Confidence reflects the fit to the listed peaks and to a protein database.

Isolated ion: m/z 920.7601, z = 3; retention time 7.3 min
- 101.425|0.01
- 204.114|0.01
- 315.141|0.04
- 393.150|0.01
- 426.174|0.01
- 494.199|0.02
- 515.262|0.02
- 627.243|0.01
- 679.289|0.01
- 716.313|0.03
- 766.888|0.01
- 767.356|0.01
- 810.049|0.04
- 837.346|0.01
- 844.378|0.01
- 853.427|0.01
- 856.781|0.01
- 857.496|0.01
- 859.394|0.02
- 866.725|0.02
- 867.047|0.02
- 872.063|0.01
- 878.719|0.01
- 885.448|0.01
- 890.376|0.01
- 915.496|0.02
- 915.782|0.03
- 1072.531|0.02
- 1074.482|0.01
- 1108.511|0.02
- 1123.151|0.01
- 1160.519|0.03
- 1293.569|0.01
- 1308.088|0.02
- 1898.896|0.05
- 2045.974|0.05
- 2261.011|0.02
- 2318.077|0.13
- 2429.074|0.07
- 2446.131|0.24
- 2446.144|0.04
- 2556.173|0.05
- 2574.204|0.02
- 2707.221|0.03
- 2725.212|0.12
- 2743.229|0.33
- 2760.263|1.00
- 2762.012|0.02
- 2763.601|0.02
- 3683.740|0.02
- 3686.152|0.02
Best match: WQQGNTFTC[Carbamidomethyl]SVLHEGLHNHHTEK
Confidence in the match: 90%
Error: -1.4 ppm
Bond coverage: 6 of 22
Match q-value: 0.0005
Order taken from the database: G4-T6, T8-E14, G15-K23
Identified fragments:
y9 1072.531
y16 1898.896
y17 2045.974
y20 2318.077
y21 2446.131
y22 2574.204
b2 315.141
y13-18^2 766.888
y21-17 2429.074
y22-18 2556.173
b3-17 426.174
b7-18 844.378
prec 2760.263

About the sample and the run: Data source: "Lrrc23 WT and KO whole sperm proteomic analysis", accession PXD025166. Material from Mus musculus was analysed. Recorded for this sample: material: sperm; genotype: Lrrc23 knockout; extract: urea lysate, trypsin digest. Digestion: trypsin. Acquisition instrument: timsTOF Pro.